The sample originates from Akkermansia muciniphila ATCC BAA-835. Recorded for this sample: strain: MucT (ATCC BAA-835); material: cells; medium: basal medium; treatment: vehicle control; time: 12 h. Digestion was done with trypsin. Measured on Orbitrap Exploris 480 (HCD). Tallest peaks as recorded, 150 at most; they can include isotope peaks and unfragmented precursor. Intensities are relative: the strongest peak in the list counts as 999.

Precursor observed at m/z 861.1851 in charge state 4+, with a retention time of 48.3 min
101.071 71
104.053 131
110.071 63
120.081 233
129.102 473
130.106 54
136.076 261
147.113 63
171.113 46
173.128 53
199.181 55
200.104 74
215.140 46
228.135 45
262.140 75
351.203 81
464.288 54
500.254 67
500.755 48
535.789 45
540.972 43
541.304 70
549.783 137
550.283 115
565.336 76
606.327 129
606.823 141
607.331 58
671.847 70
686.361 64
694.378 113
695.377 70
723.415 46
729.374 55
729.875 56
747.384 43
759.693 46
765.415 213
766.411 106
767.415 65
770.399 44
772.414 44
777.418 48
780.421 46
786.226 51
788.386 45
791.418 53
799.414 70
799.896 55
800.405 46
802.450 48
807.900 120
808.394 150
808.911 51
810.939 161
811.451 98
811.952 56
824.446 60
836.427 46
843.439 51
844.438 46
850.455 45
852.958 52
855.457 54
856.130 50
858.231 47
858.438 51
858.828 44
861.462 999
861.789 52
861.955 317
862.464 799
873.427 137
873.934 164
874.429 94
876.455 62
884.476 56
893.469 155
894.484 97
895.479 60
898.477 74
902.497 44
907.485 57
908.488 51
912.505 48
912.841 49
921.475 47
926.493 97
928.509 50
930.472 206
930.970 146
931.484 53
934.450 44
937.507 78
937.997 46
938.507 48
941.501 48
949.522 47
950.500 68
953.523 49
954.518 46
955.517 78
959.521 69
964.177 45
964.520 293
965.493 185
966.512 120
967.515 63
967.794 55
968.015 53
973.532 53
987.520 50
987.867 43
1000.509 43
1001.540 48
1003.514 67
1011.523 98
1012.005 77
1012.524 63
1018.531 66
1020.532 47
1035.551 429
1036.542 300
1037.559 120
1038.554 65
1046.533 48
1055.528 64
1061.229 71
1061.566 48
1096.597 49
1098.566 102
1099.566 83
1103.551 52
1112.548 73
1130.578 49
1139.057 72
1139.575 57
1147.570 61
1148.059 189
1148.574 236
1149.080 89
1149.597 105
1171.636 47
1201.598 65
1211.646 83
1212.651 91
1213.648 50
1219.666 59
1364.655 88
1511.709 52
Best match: KLFHQETDVLMNTGMLYSNAIAAQAETLGFK, 99%
Modified residues: none; Elemental formula: C153H241N39O47S2; Backbone bonds with an ion: 18 of 30; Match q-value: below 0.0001; Observed mass: 3440.711 Da; Order not fixed by the main ion series: K1-T7, N12-G14, L16-N19, G29-F30
Marked peaks: y(1) +K at 147.113, y(3) +GF at 351.203, y(4) +L at 464.288, y(5) +T at 565.336, y(6) +E at 694.378, y(7) +A at 765.415, y(8) +Q at 893.469, y(9) +A at 964.520, y(10) +A at 1035.551, y(12) +AI at 1219.666, b(7) at 884.476, b(8)^2 +D at 500.254, b(9) +V at 1098.566, b(9)^2 at 549.783, b(10) +L at 1211.646, b(10)^2 at 606.327, b(11)^2 +M at 671.847, b(14)^2 +NTG at 807.900, b(15)^2 +M at 873.427, b(20)^2 at 1147.570, y(1)-H2O at 129.102, y(8)-NH3 at 876.455, y(10)-NH3 at 1018.531, b(13)-H2O^2 at 770.399, b(20)-NH3^2 at 1139.057, Imm-Q at 101.071, Imm-M at 104.053, Imm-H at 110.071, Imm-F at 120.081, Imm-Y at 136.076, y(1)-H2O 13C at 130.106, b(8)^2 13C at 500.755, b(9)^2 13C at 550.283, b(10)^2 13C at 606.823, b(10)^2 13C2 at 607.331, y(6) 13C at 695.377, b(14)^2 13C at 808.394, b(15)^2 13C at 873.934, b(15)^2 13C2 at 874.429, b(9) 13C at 1099.566, b(10) 13C at 1212.651, b(10) 13C2 at 1213.648